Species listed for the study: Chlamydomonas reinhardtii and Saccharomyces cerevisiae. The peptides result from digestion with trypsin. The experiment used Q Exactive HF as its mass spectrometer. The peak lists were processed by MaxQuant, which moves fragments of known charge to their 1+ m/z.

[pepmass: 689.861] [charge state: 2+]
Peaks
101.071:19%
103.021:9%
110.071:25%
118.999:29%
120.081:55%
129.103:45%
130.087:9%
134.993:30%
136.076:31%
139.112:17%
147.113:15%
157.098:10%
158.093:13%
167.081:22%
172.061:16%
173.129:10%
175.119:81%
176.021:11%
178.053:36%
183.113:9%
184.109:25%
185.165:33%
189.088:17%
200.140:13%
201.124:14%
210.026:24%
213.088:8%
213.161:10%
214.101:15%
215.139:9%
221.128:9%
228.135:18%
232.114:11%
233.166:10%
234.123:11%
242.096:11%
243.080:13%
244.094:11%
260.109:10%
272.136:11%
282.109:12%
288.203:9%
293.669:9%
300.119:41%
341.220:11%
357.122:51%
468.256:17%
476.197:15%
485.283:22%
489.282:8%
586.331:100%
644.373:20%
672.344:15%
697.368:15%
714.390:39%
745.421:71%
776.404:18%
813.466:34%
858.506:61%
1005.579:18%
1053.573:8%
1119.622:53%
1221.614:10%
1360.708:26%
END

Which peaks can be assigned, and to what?
175.119 [y1 +R], 288.203 [y2 +I], 644.373 [y5 +NEL], 745.421 [y6 +T], 858.506 [y7 +L], 1005.579 [y8 +F], 1119.622 [y9 +N], 260.109 [b2 +QM], 158.093 [y1-17], 242.096 [b2-18], 243.080 [b2-17], 357.122 [b3-17], 101.071 [a1], 232.114 [a2], 120.081 [imm(F)]

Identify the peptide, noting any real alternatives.
1. QMNFLTNELIR: almost certain

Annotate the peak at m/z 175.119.
At m/z 175.119: y1, corresponding to the last residue (R), charge 1+.